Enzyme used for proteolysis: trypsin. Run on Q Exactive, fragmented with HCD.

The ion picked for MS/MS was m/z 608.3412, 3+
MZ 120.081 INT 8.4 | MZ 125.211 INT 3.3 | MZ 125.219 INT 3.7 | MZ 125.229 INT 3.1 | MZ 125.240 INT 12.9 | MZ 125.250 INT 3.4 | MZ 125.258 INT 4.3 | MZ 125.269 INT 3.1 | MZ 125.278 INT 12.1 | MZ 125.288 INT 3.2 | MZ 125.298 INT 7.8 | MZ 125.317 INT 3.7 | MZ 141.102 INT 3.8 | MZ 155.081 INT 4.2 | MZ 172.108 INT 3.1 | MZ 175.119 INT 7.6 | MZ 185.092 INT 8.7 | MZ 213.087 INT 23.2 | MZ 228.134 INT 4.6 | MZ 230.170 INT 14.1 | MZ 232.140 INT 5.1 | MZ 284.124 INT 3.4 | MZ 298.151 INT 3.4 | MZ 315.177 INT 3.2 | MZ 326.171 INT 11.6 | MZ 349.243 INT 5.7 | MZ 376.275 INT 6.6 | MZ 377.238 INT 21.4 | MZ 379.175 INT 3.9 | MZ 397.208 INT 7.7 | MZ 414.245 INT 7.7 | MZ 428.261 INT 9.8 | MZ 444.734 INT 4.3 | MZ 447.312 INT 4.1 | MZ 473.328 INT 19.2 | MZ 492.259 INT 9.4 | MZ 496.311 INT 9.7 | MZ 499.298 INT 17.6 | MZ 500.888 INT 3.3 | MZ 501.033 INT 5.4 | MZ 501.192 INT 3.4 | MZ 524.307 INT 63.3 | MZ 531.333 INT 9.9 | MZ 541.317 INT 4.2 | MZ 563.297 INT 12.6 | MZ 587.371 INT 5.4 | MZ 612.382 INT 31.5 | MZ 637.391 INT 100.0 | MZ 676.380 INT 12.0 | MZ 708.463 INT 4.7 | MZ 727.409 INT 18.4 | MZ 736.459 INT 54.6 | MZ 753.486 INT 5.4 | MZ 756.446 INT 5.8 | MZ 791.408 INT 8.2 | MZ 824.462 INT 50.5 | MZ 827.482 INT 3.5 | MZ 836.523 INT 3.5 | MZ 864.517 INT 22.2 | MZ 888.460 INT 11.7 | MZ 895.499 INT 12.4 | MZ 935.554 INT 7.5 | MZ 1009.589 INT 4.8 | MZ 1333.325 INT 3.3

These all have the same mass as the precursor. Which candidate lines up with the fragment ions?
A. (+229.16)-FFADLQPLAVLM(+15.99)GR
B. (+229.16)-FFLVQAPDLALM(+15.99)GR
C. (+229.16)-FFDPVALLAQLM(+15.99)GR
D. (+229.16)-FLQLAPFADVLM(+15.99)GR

The answer is B.

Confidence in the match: 99%
Peak assignments: 120.081 imm F, 175.119 y1, 185.092 int PD-CO, 213.087 int PD, 228.134 int VQ, 230.170 whole tag, 232.140 y2, 284.124 int APD, 315.177 y3-CH4SO, 326.171 int PDL, 349.243 a1, 377.238 b1, 379.175 y3, 397.208 int APDL, 428.261 y4-CH4SO, 444.734 y8^2, 492.259 y4, 496.311 a2, 499.298 y5-CH4SO, 524.307 b2, 563.297 y5, 612.382 y6-CH4SO, 637.391 b3, 676.380 y6, 708.463 a4, 727.409 y7-CH4SO, 736.459 b4, 791.408 y7, 824.462 y8-CH4SO, 836.523 a5, 864.517 b5, 888.460 y8, 895.499 y9-CH4SO, 935.554 b6